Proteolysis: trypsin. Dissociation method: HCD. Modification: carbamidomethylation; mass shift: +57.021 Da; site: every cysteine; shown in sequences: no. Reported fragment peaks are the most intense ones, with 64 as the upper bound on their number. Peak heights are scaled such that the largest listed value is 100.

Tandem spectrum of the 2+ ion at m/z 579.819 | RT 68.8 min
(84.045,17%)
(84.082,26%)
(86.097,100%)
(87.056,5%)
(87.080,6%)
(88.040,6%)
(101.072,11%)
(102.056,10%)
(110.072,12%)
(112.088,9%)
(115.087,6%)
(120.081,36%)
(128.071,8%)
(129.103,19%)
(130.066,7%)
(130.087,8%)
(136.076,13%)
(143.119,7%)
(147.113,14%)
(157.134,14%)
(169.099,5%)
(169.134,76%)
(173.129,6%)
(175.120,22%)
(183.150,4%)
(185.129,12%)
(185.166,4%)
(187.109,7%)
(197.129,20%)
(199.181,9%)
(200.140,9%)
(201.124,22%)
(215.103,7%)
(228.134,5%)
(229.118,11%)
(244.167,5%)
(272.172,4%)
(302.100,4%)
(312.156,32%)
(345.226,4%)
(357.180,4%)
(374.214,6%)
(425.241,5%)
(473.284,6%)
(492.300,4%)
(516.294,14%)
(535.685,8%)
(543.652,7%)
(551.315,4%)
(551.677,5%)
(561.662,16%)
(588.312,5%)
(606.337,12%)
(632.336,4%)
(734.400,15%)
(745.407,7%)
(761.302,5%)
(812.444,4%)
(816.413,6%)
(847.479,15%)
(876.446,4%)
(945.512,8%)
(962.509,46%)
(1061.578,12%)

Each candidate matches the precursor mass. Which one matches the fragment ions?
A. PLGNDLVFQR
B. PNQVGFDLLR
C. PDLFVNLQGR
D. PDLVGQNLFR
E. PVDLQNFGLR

Which one? E, PVDLQNFGLR. Looking at matched b and y ions, we get 2 for A, 2 for B, 3 for C, 4 for D and 11 for E.

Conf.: secure
Peak identities: 84.045 (imm Q-NH3) | 86.097 (imm L/I) | 87.056 (imm N) | 88.040 (imm D) | 101.072 (imm Q) | 112.088 (imm R-NH3) | 120.081 (imm F) | 169.134 (a2+) | 175.120 (y1+) | 187.109 (internal VD-CO) | 197.129 (b2+) | 201.124 (internal DL-CO) | 215.103 (internal VD) | 229.118 (internal DL) | 312.156 (b3+) | 345.226 (y3+) | 357.180 (internal DLQ) | 425.241 (b4+) | 492.300 (y4+) | 606.337 (y5+) | 734.400 (y6+) | 847.479 (y7+) | 962.509 (y8+) | 1061.578 (y9+)